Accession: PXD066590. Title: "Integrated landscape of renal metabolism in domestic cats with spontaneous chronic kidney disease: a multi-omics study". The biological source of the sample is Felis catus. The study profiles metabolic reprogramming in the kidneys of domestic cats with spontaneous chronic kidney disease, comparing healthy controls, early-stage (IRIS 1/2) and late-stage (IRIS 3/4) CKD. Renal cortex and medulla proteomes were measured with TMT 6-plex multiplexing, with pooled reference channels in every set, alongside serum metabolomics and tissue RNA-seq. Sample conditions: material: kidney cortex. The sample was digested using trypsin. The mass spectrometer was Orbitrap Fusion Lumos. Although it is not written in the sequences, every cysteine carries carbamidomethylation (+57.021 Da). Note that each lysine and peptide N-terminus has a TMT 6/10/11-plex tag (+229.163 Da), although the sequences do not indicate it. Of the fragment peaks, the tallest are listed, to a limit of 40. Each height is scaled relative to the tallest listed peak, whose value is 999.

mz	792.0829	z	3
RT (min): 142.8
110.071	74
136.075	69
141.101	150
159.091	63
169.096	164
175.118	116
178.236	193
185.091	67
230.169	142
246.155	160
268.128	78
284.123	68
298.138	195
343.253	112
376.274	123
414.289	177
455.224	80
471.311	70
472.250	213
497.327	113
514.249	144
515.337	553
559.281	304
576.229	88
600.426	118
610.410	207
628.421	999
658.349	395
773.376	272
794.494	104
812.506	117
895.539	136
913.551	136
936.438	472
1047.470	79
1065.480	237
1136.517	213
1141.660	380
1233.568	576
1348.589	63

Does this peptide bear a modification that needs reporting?
No modifications to list.

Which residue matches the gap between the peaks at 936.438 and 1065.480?
gap=129.042; residue=glutamate (E); residue mass=129.043

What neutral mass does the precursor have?
Computed: 2373.227 Da. Method: (m/z − 1.00728) × 3.

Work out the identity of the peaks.
628.42 = b4 | 1233.57 = y11 | 515.34 = b3 | 936.44 = y8 | 658.35 = y6 | 1141.66 = b9 | 559.28 = y5 | 773.38 = y7 | 1065.48 = y9 | 1136.52 = y10 | 472.25 = y4 | 610.41 = b4-H2O | 298.14 = int. PAE | 414.29 = b2 | 169.10 = int. PA | 246.16 = y2 | 141.10 = int. PA-CO | 514.25 = int. PSTLD | 230.17 = cleaved tag | 895.54 = b7-H2O | 913.55 = b7 | 600.43 = a4 | 812.51 = b6 | 175.12 = y1 | 497.33 = b3-H2O | 343.25 = b1 | 794.49 = b6-H2O | 576.23 = int. PAEYD | 455.22 = y4-NH3 | 1047.47 = y9-H2O | 136.08 = Imm-Y | 284.12 = int. DPA | 185.09 = int. PS | 1348.59 = y12

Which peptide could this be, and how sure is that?
LATLPSTLDPAEYDVSPEAR, probability 99%